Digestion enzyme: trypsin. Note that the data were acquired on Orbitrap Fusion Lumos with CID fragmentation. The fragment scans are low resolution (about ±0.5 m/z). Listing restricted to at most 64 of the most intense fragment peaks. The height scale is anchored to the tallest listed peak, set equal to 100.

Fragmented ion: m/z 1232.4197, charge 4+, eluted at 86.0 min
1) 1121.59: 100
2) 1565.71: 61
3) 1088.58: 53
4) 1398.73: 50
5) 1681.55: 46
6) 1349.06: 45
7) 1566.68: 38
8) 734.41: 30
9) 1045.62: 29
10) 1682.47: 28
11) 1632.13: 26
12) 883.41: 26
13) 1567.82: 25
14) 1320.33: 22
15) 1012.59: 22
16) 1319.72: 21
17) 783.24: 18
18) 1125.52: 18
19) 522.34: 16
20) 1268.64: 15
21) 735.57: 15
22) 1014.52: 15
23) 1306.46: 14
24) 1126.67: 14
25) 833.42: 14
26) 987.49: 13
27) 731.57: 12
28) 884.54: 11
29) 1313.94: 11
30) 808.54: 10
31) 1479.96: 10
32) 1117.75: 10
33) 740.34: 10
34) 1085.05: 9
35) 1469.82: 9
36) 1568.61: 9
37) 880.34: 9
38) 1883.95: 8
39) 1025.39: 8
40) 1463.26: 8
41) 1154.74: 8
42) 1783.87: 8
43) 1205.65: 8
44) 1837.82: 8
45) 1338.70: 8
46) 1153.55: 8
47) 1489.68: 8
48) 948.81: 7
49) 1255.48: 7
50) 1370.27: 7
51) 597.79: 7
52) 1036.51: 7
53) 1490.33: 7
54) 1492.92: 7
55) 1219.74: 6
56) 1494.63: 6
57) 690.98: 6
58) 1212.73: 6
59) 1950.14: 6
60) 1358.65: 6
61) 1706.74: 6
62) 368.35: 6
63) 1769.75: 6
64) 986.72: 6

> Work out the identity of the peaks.
y2 at 522.34, y4 at 734.41, y5 at 883.41, y7 at 1125.52, y11 at 1565.71, b6++ at 597.79, b8++ at 690.98, b9 at 1479.96, b9++ at 740.34, b14++ at 1154.74, b17++ at 1319.72, b23+++ at 1045.62, b24++ at 1632.13, b24+++ at 1088.58, b25++ at 1681.55, b25+++ at 1121.59, b31+++ at 1349.06, b32+++ at 1398.73, b35+++ at 1492.92, b9-H2O++ at 731.57, a2 at 808.54, y6 or b22+++ at 1012.59, y4 isotope at 735.57, y5 isotope at 884.54, y7 isotope at 1126.67, y11 isotope at 1566.68

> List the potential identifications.
  [TMTpro]-VK[TMTpro]GDADVSVPK[TMTpro]LEGDLTGPSVGVEVPDVELEC[Methylthio]PDAK[TMTpro] | secure

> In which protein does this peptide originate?
Neuroblast differentiation-associated protein AHNAK (AHNAK, Q09666), residues 1869 to 1904.

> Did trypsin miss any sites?
The sequence shows 2: after K2 and K11.

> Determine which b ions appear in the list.
b6, b8, b9, b14, b17, b23, b24, b25, b31, b32 and b35.

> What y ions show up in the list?
y2, y4, y5, y7 and y11.